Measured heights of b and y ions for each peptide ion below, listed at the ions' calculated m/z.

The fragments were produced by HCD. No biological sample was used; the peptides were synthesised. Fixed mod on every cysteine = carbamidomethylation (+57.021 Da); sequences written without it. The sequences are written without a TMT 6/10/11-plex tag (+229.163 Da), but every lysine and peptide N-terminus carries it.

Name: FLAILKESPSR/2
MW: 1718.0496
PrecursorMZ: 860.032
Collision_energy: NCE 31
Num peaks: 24
175.119 24 y1
359.204 27 y3
377.239 71 b1
446.236 100 y4
490.323 51 b2
523.314 5 y7^2
561.360 45 b3
575.278 15 y5
615.374 8 y9^2
637.418 5 b7^2
671.916 6 y10^2
674.444 45 b4
680.934 10 b8^2
772.976 12 b10^2
787.528 26 b5
932.536 33 y6
1045.620 42 y7
1144.786 16 b6
1158.704 37 y8
1229.741 63 y9
1273.828 76 b7
1342.826 61 y10
1360.860 15 b8
1544.945 18 b10

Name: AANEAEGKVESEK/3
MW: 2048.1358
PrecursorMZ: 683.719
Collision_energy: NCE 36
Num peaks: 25
301.207 53 b1
372.244 36 b2
376.276 70 y1
486.287 25 b3
505.318 20 y2
589.363 15 y6^2
592.350 61 y3
615.330 100 b4
617.874 83 y7^2
664.882 36 b9^2
682.395 18 y8^2
686.367 27 b5
717.914 57 y9^2
721.393 57 y4
729.404 48 b10^2
772.920 17 b11^2
782.435 25 y10^2
815.410 41 b6
820.461 44 y5
837.441 40 b12^2
839.457 36 y11^2
872.431 12 b7
874.975 68 y12^2
1234.741 8 y7
1363.783 9 y8

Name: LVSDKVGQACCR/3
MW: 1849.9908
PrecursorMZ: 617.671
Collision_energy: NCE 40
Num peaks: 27
175.119 64 y1
335.150 21 y2
343.254 99 b1
442.323 45 b2
495.180 13 y3
501.323 56 b5^2
529.355 13 b3
550.858 31 b6^2
566.217 20 y4
579.368 38 b7^2
604.315 100 y8^2
643.398 76 b8^2
644.382 96 b4
661.829 10 y9^2
678.916 28 b9^2
694.276 10 y5
705.345 35 y10^2
751.297 63 y6
754.879 41 y11^2
758.932 9 b10^2
838.947 26 b11^2
850.366 32 y7
1001.640 4 b5
1207.624 7 y8
1322.651 3 y9
1409.683 9 y10
1508.751 4 y11

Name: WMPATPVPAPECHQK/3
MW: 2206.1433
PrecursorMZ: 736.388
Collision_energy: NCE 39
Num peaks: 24
321.200 13 y3^2
376.276 39 y1
401.216 23 y4^2
416.250 42 b1
465.737 6 y5^2
504.334 53 y2
514.263 81 y6^2
547.290 100 b2
549.782 11 y7^2
598.308 23 y8^2
641.393 32 y3
644.343 4 b3
715.380 42 b4
801.424 21 y4
816.428 74 b5
913.480 3 b6
930.466 7 y5
1012.549 25 b7
1027.519 43 y6
1098.556 10 y7
1180.639 3 b9
1195.609 34 y8
1294.677 1 y9
1391.730 2 y10

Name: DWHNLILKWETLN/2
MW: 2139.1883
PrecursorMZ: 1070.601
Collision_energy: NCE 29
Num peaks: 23
133.061 3 y1
345.197 66 b1
531.276 34 b2
662.314 3 y5
668.335 31 b3
739.948 88 b8^2
782.378 25 b4
805.467 6 y11^2
832.987 38 b9^2
895.462 31 b5
897.509 94 b10^2
898.506 16 y12^2
948.033 72 b11^2
1004.575 100 b12^2
1008.546 38 b6
1019.572 25 y6
1121.630 16 b7
1132.656 28 y7
1245.740 16 y8
1358.824 9 y9
1472.867 9 y10
1478.888 6 b8
1609.926 6 y11

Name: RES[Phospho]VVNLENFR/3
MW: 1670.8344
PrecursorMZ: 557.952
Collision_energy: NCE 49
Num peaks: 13
175.119 100 y1
193.639 92 b1^2
258.161 37 b2^2
322.187 21 y2
341.660 8 b3^2
386.271 20 b1
436.230 42 y3
497.750 4 b6^2
515.314 14 b2
565.273 25 y4
678.357 21 y5
792.400 19 y6
891.468 7 y7

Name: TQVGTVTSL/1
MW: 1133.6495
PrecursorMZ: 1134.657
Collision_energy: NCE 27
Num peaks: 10
331.218 13 b1
459.276 37 b2
558.345 60 b3
615.366 20 b4
676.388 3 y7
716.414 52 b5
804.446 7 y8
815.482 100 b6
916.530 57 b7
1003.562 33 b8

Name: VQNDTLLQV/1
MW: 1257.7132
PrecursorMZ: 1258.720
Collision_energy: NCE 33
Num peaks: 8
329.239 34 b1
457.297 27 b2
571.340 16 b3
686.367 89 b4
787.415 70 b5
900.499 100 b6
1013.583 75 b7
1141.641 39 b8